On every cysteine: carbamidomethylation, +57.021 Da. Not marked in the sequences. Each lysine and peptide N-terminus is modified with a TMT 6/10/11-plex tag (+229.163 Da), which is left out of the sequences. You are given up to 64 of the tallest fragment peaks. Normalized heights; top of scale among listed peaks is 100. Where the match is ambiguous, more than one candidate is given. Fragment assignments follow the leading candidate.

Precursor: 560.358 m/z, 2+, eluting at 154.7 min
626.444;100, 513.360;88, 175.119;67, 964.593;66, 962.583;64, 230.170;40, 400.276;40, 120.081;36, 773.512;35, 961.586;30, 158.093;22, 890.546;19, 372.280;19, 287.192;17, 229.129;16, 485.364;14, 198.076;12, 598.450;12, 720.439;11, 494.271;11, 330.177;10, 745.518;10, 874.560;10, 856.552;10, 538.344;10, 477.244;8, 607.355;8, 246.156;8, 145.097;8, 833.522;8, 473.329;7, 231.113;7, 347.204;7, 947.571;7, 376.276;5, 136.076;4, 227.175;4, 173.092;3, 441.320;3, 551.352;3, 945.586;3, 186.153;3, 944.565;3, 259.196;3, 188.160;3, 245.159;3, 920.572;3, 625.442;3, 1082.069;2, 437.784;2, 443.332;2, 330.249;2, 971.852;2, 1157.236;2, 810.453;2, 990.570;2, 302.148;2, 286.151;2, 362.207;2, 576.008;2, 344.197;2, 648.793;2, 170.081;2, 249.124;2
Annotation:
y1 175.119
y2 246.156
y3 347.204
y4 494.271
y5 607.355
y6 720.439
y7 833.522
b1 287.192
b2 400.276
b3 513.360
b4 626.444
b5 773.512
b6 874.560
y1-NH3 158.093
y2-NH3 229.129
y3-NH3 330.177
y4-NH3 477.244
b6-H2O 856.552
a1 259.196
a2 372.280
a3 485.364
a4 598.450
a5 745.518
precursor-H2O^2+ 551.352
internal TA-CO 145.097
internal TA 173.092
internal LL 227.175
internal FT-H2O 231.113
internal FT 249.124
internal LFT-H2O 344.197
internal LFT 362.207
Imm-F 120.081
whole tag 230.170
Interpretation: GLLLFTAR [0.99]
Modifications: only the fixed ones
Calculated mass: 1118.7015 Da
Share of listed intensity explained: 70%
Bonds covered: 7 of 7
Protein: Laminin subunit alpha-5 (LAMA5, O15230)
Observed mass: 1118.701 Da

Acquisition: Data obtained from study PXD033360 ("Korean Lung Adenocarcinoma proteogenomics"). In terms of species, the sample is from Homo sapiens. Sample conditions: material: lung tissue; clinical group: never-smoker lung adenocarcinoma without EGFR or ALK alteration; extract: tryptic peptides, high-pH reversed-phase fraction, global proteome; fraction: 10. The proteins underwent trypsin digestion. Note that the data were acquired on Q Exactive with HCD fragmentation.